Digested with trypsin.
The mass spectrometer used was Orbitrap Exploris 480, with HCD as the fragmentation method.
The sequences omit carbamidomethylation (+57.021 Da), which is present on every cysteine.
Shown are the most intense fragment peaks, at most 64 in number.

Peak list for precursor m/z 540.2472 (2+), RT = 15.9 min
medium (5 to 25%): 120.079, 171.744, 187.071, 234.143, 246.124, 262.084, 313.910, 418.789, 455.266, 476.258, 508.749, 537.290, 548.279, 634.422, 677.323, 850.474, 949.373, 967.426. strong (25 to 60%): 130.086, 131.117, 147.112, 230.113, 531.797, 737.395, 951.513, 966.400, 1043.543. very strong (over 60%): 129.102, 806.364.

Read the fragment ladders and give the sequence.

From precursor m/z 540.2472 and charge 2+, the neutral mass comes to 1078.480 Da.

From a start of water plus a proton (19.018), the y ions read from the C-terminal end:
y1 147.112: +128.094 = K
y? 548.279: +401.167 = a stretch that the mass alone does not identify
y? 677.323: +129.044 = E
y? 806.364: +129.041 = E
y? 966.400: +160.036 = C(+57.02)
Remaining mass between the last y ion and MH+: 113.09 = L/I

Result: LCEE[gap 401.167]K, incomplete where a mass is shown. Any L could be I.

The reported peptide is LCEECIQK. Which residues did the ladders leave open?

C[+57.0215]IQ weighs 401.173, for the gap of 401.167.
Total: 1078.479 Da calculated, 1078.480 Da from the precursor.

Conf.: 99%
Ions assigned: 129.102 y1-H2O+, 806.364 y6+, 147.112 y1+, 130.086 y1-NH3+, 966.400 y7+, 246.124 a2+, 677.323 y5+, 548.279 y4+, 949.373 y7-NH3+